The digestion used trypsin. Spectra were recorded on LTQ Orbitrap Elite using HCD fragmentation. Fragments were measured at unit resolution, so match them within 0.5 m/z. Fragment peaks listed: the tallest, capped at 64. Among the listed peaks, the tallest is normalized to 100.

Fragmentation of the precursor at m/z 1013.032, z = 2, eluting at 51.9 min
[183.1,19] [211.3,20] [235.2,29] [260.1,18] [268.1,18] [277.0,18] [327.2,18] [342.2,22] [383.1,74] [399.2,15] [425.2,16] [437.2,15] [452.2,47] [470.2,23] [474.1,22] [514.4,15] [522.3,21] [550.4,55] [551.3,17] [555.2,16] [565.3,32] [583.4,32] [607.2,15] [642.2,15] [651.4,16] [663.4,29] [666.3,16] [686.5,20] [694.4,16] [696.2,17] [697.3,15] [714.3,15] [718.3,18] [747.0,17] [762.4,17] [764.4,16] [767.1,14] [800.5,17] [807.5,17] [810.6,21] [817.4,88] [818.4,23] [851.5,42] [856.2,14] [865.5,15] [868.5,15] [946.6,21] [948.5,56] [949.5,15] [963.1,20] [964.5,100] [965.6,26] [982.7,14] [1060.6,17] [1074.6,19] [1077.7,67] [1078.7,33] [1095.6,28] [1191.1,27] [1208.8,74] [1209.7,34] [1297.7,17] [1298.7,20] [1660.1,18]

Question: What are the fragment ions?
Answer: {"y2 +TD": 235.2, "y6": 607.2, "y8 +PL": 817.4, "y9 +M": 948.5, "b2 +IP": 211.3, "b6": 663.4, "b7 +T": 764.4, "b8 +T": 865.5, "b9 +V": 964.5, "b10 +I": 1077.7, "b11 +M": 1208.8, "b9-H2O": 946.6, "b10-NH3": 1060.6, "a2": 183.1, "a5": 522.3, "b5 or y5": 550.4, "y8 13C": 818.4, "y9 13C": 949.5, "b9 13C": 965.6, "b10 13C": 1078.7, "b11 13C": 1209.7}

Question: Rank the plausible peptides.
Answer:
1. IPPQNITTVIMPLGDSITD (0.98)